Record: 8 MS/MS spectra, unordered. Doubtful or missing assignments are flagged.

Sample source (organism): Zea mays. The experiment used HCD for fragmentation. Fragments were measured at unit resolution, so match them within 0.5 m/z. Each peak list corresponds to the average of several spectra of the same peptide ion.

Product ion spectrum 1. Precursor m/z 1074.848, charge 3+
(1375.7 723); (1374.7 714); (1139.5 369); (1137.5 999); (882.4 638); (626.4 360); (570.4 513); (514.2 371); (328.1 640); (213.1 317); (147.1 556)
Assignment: YVPETLM(+15.99)HALTELESAFHALATDDEFQK
Match confidence: tentative, 60%
Runners-up: something else, tentative, 40%
Fragment assignments: y10 (1137.5) | y7 (882.4) | y1 (147.1) | y15^3 (570.4)

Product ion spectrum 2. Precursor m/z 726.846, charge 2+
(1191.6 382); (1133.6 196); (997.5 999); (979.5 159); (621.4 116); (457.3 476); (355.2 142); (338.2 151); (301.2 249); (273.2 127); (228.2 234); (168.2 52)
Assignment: YVGHYMLGGHYR
Match confidence: good, 90%
Runners-up: none
Fragment assignments: b4 (457.3) | y9 (1133.6) | y8-NH3 (979.5) | y2 (338.2)

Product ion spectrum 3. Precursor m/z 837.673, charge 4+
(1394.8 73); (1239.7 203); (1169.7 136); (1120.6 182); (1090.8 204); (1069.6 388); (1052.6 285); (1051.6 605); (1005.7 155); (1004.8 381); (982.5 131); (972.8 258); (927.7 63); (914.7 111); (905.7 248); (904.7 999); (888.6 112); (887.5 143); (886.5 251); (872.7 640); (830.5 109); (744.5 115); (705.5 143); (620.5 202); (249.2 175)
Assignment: YLLDHGADPSVATSLGATALHHAAGIGNTELM(+15.99)K
Match confidence: good, 90%
Runners-up: none
Fragment assignments: y18^2 (904.7) | b10-H2O (1051.6) | b10 (1069.6) | y20^2 (1004.8) | b10-H2O+i (1052.6) | y22^2 (1090.8) | b12 (1239.7) | y11 (1120.6) | a2 (249.2) | b14-H2O^2 (705.5) | b9 (982.5) | y13 (1394.8)

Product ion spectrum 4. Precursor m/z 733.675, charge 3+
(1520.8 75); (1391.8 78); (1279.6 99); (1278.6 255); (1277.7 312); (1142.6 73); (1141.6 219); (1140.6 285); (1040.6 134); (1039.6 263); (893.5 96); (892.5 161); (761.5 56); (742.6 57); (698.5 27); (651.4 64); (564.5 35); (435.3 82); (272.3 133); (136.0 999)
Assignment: YSNSNIEIHTFNQSQ(+0.98)YPR
Match confidence: tentative, 45%
Runners-up: YSN(+0.98)SNIEIHTFNQSQYPR, speculative, 15%; YSNSN(+0.98)IEIHTFNQSQYPR, speculative, 15%; YSNSNIEIHTFN(+0.98)QSQYPR, speculative, 15%
Too few site-determining ions to place the modification firmly.
Fragment assignments (top candidate): imm. Y (136.0) | y2 (272.3) | y7 (893.5) | y3 (435.3) | y11 (1391.8) | y12 (1520.8) | y5 (651.4) | y4 (564.5)

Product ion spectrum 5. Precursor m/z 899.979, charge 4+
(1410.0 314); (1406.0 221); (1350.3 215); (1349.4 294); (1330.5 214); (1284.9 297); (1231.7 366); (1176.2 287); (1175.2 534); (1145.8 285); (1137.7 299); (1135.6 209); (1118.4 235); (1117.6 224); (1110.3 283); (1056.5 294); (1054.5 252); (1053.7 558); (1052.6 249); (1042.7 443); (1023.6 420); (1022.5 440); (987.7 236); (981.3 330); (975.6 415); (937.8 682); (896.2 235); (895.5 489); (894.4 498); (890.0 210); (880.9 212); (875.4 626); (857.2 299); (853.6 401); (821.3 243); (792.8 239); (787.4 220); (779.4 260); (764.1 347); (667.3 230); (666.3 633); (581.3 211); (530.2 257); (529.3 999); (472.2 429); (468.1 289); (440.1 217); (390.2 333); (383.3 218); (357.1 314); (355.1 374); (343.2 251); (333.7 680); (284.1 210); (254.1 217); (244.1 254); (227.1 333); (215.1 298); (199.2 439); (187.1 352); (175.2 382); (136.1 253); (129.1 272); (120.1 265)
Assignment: VSEDDKLIEYDALLVDRFLNILQDLHGPSLR
Match confidence: firm, 99%
Runners-up: none
Fragment assignments: y5 (529.3) | y24^3 (937.8) | y6^2 (333.7) | y6 (666.3) | y18^2 (1053.7) | b20^2 (1175.2) | y8 (894.4) | b27^3 (1042.7) | y9 (1022.5) | y4 (472.2) | y1 (175.2) | b21^2 (1231.7) | b2 (187.1) | y20^3 (764.1) | y7^2 (390.2) | b24^2 (1410.0) | y22^2 (1284.9) | y27^3 (1056.5) | y23^2 (1349.4) | y20^2 (1145.8) | y19^2 (1110.3) | imm. F (120.1) | y7 (779.4) | y5+i (530.2) | imm. Y (136.1) | b18-H2O^2 (1052.6) | b19^2 or y10-NH3 (1118.4) | y6+i (667.3) | y10-H2O (1117.6) | y24^2 (1406.0) | b7 (787.4) | y15-H2O^2 (880.9) | y15^2 (890.0) | y10 (1135.6)

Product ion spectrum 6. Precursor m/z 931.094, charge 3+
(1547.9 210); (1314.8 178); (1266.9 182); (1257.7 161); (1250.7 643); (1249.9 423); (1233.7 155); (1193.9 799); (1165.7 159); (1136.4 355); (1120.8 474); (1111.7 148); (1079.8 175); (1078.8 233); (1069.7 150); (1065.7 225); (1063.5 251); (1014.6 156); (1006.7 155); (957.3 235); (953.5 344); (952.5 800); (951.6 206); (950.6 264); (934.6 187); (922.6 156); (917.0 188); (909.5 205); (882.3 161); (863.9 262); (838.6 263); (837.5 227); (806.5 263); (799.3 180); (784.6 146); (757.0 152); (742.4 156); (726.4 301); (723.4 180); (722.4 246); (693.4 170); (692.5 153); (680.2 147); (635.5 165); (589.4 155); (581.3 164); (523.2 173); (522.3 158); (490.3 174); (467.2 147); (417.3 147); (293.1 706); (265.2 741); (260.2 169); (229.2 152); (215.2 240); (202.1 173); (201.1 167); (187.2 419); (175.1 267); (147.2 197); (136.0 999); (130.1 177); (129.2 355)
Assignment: YELDDENWRPNYMLPEHVDDLK
Match confidence: firm, 99%
Runners-up: none
Fragment assignments: imm. Y (136.0) | y8 (952.5) | y19^2 (1193.9) | a2 (265.2) | b2 (293.1) | y20^2 (1249.9) | y1-H2O (129.2) | y18^2 (1136.4) | y8+i (953.5) | y6 (726.4) | b13^2 or y14^2 (863.9) | y15^2 (957.3) | y17^2 (1078.8) | y7-H2O (837.5) | y9 (1065.7) | y1 (147.2) | y8-H2O (934.6) | b20^2 (1266.9) | y4 (490.3) | y2 (260.2) | b20-H2O^2 (1257.7) | y5 (589.4) | y17-H2O^2 (1069.7) | y11^2 (680.2)

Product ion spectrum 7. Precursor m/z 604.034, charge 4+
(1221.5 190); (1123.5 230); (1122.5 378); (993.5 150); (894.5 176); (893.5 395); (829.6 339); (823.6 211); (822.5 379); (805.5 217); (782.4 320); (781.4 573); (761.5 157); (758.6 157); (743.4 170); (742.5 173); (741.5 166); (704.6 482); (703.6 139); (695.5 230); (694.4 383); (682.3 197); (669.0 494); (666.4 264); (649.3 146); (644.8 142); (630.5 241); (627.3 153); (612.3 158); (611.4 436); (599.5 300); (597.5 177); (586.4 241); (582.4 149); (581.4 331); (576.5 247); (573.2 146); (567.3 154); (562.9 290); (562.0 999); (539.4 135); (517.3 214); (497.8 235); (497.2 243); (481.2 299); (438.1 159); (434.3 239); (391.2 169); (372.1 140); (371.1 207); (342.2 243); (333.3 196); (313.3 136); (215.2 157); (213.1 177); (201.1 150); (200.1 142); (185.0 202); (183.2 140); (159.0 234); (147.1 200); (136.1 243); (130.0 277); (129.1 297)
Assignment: YHHEVDPDEVN(+0.98)ALAQLM(+15.99)TWK
Match confidence: firm, 98%
Runners-up: none
Fragment assignments: b9^2 (562.0) | b6 (781.4) | b11^2 (669.0) | b12^2 (704.6) | b10^2 (611.4) | y7 (893.5) | y5 (694.4) | y6 (822.5) | b9 (1122.5) | y4 (581.4) | b6+i (782.4) | p-H2O^4 (599.5) | b5 (666.4) | imm. Y (136.1) | y3 (434.3) | imm. W (159.0) | b9+i (1123.5) | y6-NH3 (805.5) | y6+i (823.6) | y1 (147.1) | y2 (333.3) | b10 (1221.5) | y7+i (894.5) | b6^2 (391.2) | b4 (567.3) | b8 (993.5) | y4+i (582.4) | y9^2 or a4 (539.4)

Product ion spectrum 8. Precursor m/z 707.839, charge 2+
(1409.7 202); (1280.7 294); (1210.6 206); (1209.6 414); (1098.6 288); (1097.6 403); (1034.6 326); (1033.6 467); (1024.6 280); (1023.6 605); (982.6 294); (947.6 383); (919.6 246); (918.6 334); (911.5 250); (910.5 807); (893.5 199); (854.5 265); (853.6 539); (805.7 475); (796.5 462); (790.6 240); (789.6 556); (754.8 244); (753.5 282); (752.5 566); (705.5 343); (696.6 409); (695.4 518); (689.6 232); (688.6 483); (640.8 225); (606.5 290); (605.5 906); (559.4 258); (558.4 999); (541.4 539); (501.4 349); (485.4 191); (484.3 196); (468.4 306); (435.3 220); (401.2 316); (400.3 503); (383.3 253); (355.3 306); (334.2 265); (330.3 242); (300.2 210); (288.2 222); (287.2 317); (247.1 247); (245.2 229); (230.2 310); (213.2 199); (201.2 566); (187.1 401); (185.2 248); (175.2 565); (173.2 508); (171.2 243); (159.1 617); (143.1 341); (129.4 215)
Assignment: VSMDETFGLM(+15.99)LR
Match confidence: firm, 99%
Runners-up: none
Fragment assignments: y5 (605.5) | a2 (159.1) | y6 (752.5) | y1 (175.2) | y7 (853.6) | y9 (1097.6) | b2 (187.1) | y8 (982.6) | y5+i (606.5) | y9+i (1098.6) | y6+i (753.5) | y7+i (854.5) | y3 (435.3) | b3-H2O (300.2)